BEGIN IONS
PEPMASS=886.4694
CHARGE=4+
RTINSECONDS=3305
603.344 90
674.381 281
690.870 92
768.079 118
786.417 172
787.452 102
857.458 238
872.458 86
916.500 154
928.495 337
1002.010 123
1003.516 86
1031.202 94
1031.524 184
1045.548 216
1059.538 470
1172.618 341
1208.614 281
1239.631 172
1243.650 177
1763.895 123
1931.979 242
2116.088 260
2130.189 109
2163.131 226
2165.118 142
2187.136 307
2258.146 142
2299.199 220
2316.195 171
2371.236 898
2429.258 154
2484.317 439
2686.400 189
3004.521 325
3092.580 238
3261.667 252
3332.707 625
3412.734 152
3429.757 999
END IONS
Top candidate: LPAGLSSQILLQRPDIMEAEHALMAANANIGAAR, 90%
Modifications: none
Elemental formula: C152H256N46O47S2
Error: -0.4 ppm
Intensity explained: 60%
Backbone bonds with an ion: 12 of 33
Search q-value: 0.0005
Precursor neutral mass: 3541.848 Da
Residues whose order the peaks leave open: G4-L5, S7-E20, N27-R34
Fragment ions: y8 = 786.42; y9 = 857.46; b24+++ = 872.46; y10 = 928.50; y29+++ = 1031.20; y11 = 1059.54; y12 = 1172.62; y13 = 1243.65; b20 = 2163.13; b22 = 2371.24; b23 = 2484.32; b25 = 2686.40; y28 = 3004.52; y31 = 3261.67; y32 = 3332.71; y33-NH3 = 3412.73; y33 = 3429.76
Likely co-fragmented peptide: EVLEALANERNPLYEEIADVTIR, charge 3, m/z 886.46; its peaks: y5 = 603.34; y6 = 674.38; y9 = 1045.55; y10 = 1208.61; b11 = 1239.63; y16 = 1931.98; y18 = 2116.09; y19 = 2187.14; y21 = 2429.26

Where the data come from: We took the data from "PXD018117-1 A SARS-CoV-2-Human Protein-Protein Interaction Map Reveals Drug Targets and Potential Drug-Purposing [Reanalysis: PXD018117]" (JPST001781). Digest: trypsin. The data come from Q Exactive Plus.